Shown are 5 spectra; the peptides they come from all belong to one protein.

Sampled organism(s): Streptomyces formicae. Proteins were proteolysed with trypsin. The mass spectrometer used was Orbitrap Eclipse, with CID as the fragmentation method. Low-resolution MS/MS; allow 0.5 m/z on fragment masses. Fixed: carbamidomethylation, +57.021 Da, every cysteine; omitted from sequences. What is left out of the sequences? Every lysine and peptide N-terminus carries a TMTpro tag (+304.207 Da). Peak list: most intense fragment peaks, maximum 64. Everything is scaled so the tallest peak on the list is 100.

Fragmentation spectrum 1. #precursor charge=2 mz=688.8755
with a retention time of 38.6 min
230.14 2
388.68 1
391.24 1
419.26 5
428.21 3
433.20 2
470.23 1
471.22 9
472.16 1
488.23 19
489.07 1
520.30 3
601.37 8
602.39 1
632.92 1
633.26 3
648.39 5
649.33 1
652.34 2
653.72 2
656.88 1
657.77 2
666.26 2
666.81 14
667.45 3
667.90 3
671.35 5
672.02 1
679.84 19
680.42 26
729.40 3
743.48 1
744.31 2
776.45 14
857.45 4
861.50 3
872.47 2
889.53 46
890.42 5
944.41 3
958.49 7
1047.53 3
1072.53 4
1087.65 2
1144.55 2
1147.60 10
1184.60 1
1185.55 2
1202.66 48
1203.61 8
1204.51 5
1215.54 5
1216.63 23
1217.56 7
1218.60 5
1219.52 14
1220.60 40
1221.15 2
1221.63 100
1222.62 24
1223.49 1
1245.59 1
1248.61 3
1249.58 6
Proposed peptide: NTQQLPTDR
Estimated confidence: 99%
Fragment assignments: y4 at 488.23 | y5 at 601.37 | y6 at 729.40 | y7 at 857.45 | y8 at 958.49 | b1 at 419.26 | b2 at 520.30 | b3 at 648.39 | b4 at 776.45 | b5 at 889.53 | b7 at 1087.65 | b8 at 1202.66 | y4-NH3 at 471.22 | a5 at 861.50 | prec-H2O++ at 679.84 | y4-NH3 isotope at 472.16 | y4 isotope at 489.07 | y5 isotope at 602.39 | b3 isotope at 649.33 | b5 isotope at 890.42 | b8 isotope at 1203.61

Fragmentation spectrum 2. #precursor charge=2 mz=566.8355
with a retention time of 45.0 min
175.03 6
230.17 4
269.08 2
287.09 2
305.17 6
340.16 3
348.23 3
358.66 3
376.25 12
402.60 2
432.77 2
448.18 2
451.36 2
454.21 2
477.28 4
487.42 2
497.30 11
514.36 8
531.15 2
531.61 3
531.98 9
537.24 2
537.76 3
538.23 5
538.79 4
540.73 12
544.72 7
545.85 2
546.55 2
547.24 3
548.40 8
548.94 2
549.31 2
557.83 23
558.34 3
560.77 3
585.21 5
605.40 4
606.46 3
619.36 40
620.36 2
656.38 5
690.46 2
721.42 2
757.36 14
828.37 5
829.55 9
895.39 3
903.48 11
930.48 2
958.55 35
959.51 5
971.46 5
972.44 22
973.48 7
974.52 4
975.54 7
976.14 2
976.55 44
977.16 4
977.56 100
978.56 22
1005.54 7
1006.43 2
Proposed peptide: ATAAPLER
Estimated confidence: 99%
Fragment assignments: y1 at 175.03 | y4 at 514.36 | y6 at 656.38 | y7 at 757.36 | b1 at 376.25 | b2 at 477.28 | b3 at 548.40 | b4 at 619.36 | b6 at 829.55 | b7 at 958.55 | y2-NH3 at 287.09 | y4-NH3 at 497.30 | a1 at 348.23 | prec-H2O++ at 557.83 | b4 isotope at 620.36 | b7 isotope at 959.51

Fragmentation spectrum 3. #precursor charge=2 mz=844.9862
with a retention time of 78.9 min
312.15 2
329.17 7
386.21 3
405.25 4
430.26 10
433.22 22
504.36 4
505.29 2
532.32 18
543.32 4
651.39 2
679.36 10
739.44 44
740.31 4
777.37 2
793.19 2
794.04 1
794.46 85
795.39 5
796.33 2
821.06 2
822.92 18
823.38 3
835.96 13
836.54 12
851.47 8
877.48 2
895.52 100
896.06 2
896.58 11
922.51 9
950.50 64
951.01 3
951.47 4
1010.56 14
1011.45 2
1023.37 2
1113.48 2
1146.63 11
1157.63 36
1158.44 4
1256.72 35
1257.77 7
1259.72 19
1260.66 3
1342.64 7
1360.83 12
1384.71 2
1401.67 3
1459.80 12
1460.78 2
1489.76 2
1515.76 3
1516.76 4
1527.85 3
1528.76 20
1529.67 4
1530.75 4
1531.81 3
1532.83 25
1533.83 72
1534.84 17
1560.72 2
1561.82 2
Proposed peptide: QVFDGVPVITPGR
Estimated confidence: 99%
Fragment assignments: y3 at 329.17 | y4 at 430.26 | y5 at 543.32 | y7 at 739.44 | y9 at 895.52 | y10 at 1010.56 | y11 at 1157.63 | y12 at 1256.72 | b1 at 433.22 | b2 at 532.32 | b3 at 679.36 | b4 at 794.46 | b5 at 851.47 | b6 at 950.50 | b8 at 1146.63 | b9 at 1259.72 | b10 at 1360.83 | y3-NH3 at 312.15 | y9-H2O at 877.48 | b4-NH3 at 777.37 | b10-H2O at 1342.64 | a1 at 405.25 | a2 at 504.36 | a3 at 651.39 | a5 at 823.38 | a6 at 922.51 | prec-H2O++ at 835.96 | y7 isotope at 740.31 | b4 isotope at 795.39 | y10 isotope at 1011.45 | y11 isotope at 1158.44 | y12 isotope at 1257.77 | b9 isotope at 1260.66

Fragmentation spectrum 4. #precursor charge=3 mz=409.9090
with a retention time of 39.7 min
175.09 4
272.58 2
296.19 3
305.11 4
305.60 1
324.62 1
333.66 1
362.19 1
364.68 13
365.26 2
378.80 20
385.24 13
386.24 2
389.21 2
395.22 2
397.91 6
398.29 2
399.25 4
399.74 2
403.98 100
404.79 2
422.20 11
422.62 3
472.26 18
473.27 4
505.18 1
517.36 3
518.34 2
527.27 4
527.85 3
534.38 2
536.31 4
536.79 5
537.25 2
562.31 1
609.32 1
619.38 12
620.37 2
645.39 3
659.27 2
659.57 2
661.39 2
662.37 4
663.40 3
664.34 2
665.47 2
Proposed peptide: VTGGHSPIR
Estimated confidence: 99%
Fragment assignments: y1 at 175.09 | y3 at 385.24 | y4 at 472.26 | y5++ at 305.11 | b4 at 619.38 | b5++ at 378.80 | b6++ at 422.20 | b8++ at 527.27 | y5-H2O++ at 296.19 | prec-H2O+++ at 403.98 | y3 isotope at 386.24 | y4 isotope at 473.27 | b4 isotope at 620.37

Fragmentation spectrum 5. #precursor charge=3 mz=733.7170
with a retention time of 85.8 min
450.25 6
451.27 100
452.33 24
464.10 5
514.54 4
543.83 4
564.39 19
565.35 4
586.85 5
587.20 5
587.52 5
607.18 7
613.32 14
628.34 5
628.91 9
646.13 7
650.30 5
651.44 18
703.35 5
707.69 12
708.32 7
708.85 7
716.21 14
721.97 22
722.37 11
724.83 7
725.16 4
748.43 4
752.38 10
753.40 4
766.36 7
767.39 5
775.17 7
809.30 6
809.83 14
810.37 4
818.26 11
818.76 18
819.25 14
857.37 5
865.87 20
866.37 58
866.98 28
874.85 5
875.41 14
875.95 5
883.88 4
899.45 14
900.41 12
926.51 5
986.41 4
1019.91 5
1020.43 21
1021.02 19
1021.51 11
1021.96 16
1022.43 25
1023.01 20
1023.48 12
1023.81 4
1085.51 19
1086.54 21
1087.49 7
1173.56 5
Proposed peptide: ANYVFWSTCDSLK
Estimated confidence: 99%
Fragment assignments: y1 at 451.27 | y2 at 564.39 | y3 at 651.44 | y5 at 926.51 | b4 at 752.38 | b5 at 899.45 | b6 at 1085.51 | b7++ at 586.85 | b11++ at 818.26 | b12++ at 875.41 | y4-H2O at 748.43 | b9-H2O++ at 708.32 | b12-H2O++ at 866.37 | y1 isotope at 452.33 | y2 isotope at 565.35 | b4 isotope at 753.40

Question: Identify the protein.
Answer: Forsythia cell detaching factor protein (KY5_6874c, A0A291QJY9).

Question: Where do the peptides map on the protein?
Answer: ANYVFWSTCDSLK (138-150), VTGGHSPIR (151-159), NTQQLPTDR (336-344), QVFDGVPVITPGR (396-408), ATAAPLER (452-459).

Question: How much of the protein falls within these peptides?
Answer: 10% of the protein: 52 of 543 residues.